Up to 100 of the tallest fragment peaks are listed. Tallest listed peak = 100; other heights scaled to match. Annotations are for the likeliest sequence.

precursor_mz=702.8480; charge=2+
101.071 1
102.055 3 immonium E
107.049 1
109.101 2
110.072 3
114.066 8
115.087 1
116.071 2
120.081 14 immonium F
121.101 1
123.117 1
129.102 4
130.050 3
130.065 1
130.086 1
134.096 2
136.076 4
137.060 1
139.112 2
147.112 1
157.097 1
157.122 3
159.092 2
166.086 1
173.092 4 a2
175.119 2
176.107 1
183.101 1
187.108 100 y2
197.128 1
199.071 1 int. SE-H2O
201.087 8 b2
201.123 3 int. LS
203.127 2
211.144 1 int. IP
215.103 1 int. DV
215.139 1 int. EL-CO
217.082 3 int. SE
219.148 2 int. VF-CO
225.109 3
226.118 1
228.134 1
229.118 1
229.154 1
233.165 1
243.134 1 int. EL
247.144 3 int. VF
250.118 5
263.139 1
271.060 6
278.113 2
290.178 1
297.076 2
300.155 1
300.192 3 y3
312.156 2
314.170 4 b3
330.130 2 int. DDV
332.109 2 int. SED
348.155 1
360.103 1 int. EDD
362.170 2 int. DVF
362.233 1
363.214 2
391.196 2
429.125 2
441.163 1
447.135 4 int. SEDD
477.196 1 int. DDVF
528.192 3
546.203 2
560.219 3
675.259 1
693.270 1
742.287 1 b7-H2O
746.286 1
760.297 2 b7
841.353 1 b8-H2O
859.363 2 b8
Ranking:
#1 AELSEDDVFVIPA, confident, 99%
Elemental formula: C63H97N13O23
Calculated mass: 1403.6820 Da
Precursor error: -0.4 ppm
Share of listed intensity explained: 63%
Backbone bonds with an ion: 6 of 12
Termini: one end was not made by the enzyme
Order taken from the database: A1-E2, S4-D7, F9-V10, P12-A13

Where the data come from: Protease: trypsin.